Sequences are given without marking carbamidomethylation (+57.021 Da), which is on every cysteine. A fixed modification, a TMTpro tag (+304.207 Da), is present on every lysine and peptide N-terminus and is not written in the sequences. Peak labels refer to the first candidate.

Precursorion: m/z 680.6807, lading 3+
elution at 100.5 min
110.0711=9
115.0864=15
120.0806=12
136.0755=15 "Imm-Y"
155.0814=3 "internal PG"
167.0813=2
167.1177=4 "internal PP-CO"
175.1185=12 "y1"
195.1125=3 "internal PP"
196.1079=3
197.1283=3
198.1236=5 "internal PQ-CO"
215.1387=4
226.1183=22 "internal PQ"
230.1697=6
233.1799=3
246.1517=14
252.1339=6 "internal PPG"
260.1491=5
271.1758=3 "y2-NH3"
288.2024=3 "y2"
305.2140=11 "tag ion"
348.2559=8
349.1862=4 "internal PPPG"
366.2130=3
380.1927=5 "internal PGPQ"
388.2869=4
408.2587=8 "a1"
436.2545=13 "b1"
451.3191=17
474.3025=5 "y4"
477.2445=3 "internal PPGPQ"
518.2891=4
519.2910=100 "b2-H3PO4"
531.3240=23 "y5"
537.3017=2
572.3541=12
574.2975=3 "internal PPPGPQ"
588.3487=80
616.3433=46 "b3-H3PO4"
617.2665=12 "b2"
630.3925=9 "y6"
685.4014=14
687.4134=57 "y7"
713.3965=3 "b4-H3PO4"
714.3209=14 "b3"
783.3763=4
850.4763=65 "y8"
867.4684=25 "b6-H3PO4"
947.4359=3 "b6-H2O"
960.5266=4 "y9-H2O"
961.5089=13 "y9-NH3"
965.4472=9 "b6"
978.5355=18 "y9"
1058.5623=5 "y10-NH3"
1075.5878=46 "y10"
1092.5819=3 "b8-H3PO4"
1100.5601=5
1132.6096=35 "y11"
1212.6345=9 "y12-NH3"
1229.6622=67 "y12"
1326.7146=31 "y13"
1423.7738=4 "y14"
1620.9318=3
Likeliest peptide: MT[Phospho]PPPGPQYGVGSVLR
How sure: 99%
Formula: C82[13C]7H144N21[15N]2O27PS
Backbone bonds with an ion: 14 of 15
Taxon: Rattus norvegicus
Precursor neutral mass: 2039.020 Da

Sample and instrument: The sample derives from Rattus norvegicus. Sample conditions: material: hippocampus; time: aged (70 weeks old at start); extract: phosphopeptide enrichment; tmt mix: ethanol gavage and water gavage rats; fraction: 4. Cleavage enzyme: trypsin. Source instrument: Q Exactive HF.